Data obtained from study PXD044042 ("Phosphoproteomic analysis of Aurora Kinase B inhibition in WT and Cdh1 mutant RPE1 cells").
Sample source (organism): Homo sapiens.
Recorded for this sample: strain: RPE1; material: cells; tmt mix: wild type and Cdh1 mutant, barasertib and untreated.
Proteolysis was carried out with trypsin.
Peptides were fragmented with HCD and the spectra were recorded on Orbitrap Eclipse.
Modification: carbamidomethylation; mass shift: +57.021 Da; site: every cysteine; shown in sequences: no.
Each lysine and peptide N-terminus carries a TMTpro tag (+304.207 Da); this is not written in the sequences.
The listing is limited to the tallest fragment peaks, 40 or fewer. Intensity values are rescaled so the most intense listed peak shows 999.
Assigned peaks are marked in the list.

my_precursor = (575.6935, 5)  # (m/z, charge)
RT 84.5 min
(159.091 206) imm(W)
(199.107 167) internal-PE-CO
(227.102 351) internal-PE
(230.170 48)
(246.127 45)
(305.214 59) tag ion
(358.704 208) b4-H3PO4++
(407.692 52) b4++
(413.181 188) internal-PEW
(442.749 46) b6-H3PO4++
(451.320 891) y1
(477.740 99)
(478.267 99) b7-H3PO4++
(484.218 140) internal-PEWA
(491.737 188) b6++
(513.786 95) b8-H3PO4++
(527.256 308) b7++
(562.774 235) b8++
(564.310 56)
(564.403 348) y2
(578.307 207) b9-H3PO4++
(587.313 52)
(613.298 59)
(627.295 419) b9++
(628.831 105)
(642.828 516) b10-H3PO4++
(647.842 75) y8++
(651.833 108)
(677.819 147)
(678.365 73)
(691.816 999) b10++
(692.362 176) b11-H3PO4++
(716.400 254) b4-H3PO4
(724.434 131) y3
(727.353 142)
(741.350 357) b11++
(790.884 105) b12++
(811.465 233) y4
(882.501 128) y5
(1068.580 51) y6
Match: DRAS[Phospho]PAAAEEVVPEWASCLK (prob. 0.99)
Chemical formula: C110[13C]14H199N28[15N]4O41PS
Explained intensity: 89%
Backbone bonds with an ion: 14 of 19
Measured neutral mass: 2873.431 Da